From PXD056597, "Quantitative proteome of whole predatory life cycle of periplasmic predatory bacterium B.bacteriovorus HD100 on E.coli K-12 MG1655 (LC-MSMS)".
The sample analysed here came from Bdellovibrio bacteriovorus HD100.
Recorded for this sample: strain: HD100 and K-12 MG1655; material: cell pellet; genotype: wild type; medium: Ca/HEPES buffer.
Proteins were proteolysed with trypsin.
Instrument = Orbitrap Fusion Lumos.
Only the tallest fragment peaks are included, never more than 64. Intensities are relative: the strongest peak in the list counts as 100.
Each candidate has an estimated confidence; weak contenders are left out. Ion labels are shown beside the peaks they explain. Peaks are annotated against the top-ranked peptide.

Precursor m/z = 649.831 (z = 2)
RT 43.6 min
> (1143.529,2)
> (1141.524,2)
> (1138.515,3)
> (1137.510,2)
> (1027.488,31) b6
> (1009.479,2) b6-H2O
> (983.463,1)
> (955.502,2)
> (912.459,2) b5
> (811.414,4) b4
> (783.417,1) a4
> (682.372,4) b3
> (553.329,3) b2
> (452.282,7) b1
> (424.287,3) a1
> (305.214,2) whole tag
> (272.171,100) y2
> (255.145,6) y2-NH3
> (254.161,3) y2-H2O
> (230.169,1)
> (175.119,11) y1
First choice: (+304.21)-FTEETDPR
Confidence in the match: 99%
PTMs: a TMTpro tag on the N-terminus
Elemental formula: C50[13C]7H88N12[15N]2O20
Theoretical neutral mass: 1297.6475 Da
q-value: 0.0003
Organism: Bdellovibrio bacteriovorus
Order not shown by the fragments: none